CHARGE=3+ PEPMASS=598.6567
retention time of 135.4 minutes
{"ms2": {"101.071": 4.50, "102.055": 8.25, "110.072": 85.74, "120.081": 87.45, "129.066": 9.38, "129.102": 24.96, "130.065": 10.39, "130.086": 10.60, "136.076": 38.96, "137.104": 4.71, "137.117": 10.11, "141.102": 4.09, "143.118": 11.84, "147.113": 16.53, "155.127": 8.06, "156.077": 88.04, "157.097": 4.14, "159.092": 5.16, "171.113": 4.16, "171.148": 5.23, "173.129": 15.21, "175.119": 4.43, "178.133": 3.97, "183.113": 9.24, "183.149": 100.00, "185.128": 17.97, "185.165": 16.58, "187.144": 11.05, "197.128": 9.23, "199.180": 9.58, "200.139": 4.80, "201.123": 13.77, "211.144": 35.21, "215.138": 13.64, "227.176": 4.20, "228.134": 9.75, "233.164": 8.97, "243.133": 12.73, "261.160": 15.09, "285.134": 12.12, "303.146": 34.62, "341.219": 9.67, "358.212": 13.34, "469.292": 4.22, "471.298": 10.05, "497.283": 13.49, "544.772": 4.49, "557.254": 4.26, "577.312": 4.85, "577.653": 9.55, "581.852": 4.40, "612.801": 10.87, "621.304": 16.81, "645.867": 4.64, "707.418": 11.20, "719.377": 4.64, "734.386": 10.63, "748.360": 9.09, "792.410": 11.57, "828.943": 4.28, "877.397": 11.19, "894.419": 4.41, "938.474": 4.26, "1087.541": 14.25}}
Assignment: PLFLVHPIEGSTTVFH (99%)
Modifications: none; Theoretical neutral mass: 1792.9512 Da; Share of listed intensity explained: 63%; Source protein: Fatty acid synthase (FASN, P49327); Position in protein: 2243-2258; Taxon: Homo sapiens; Residues the ladder does not order: P1-L2, P7-I8, G10-V14
Assigned peaks:
102.06 → immonium E
110.07 → immonium H
120.08 → immonium F
156.08 → y1
173.13 → int(TV-CO)
183.11 → int(TV-H2O)
183.15 → a2
201.12 → int(TV)
211.14 → b2
233.16 → int(LF-CO)
243.13 → y4-H2O++
261.16 → int(LF)
285.13 → y2-H2O
303.15 → y2
358.21 → b3
471.30 → b4
497.28 → int(FLVH)
612.80 → y11++
707.42 → b6
748.36 → y7
792.41 → y14++
877.40 → y8
1087.54 → y10

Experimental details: Sample: Homo sapiens. Conditions of this sample: material: formalin-fixed paraffin-embedded tumor tissue; clinical group: diffuse large B-cell lymphoma; mixed: patient tumor and super-SILAC cell line standard; extract: tryptic peptides, strong anion exchange fractionation. Frag. method: HCD.